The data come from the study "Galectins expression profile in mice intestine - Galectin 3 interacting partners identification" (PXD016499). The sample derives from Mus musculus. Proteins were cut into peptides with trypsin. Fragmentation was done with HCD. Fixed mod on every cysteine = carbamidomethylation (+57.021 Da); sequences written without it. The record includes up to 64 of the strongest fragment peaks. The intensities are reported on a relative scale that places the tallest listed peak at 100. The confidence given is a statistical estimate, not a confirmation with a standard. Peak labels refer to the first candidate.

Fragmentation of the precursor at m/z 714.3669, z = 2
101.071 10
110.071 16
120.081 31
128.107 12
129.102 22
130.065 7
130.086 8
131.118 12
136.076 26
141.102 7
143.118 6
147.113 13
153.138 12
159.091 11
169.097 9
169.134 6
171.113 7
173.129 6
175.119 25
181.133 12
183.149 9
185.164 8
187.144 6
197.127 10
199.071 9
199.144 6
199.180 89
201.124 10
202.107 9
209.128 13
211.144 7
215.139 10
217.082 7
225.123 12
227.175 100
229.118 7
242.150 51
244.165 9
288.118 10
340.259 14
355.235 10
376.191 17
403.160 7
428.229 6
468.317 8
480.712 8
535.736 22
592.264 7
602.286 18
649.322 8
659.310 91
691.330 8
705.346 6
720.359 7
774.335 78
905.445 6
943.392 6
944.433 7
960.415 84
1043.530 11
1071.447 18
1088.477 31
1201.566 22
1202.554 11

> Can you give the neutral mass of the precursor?
1426.719 Da, from (m/z − 1.00728) × 2.

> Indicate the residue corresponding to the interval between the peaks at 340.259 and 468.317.
The gap is 128.058, which matches glutamine (Q), residue mass 128.059.

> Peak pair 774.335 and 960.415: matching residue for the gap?
Spacing 186.080 -> tryptophan (W), residue mass 186.079.

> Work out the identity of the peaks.
175.119 is y1 +R | 376.191 is y3 +SN | 602.286 is y5 +PE | 659.310 is y6 +G | 774.335 is y7 +N(deam) | 960.415 is y8 +W | 480.712 is y8^2 | 1088.477 is y9 +Q | 1201.566 is y10 +I | 227.175 is b2 +LI | 340.259 is b3 +I | 468.317 is b4 +Q | 943.392 is y8-NH3 | 1071.447 is y9-NH3 | 535.736 is y9-H2O^2 | 199.180 is a2 | 199.071 is ES-H2O internal | 217.082 is ES internal | 242.150 is IQ internal | 355.235 is IIQ internal | 428.229 is IQW internal | 101.071 is imm(Q) | 159.091 is imm(W)

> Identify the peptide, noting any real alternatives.
LIIQWN(deam)GPESNR
Estimated probability: 99%

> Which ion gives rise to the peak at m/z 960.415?
m/z 960.415 is assigned as y8, that is, the last 8 residues (WNGPESNR), charge 1+.

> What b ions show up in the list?
b2, b3 and b4.

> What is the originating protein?
Villin-1 (Vil1, Q62468), residues 173 to 184.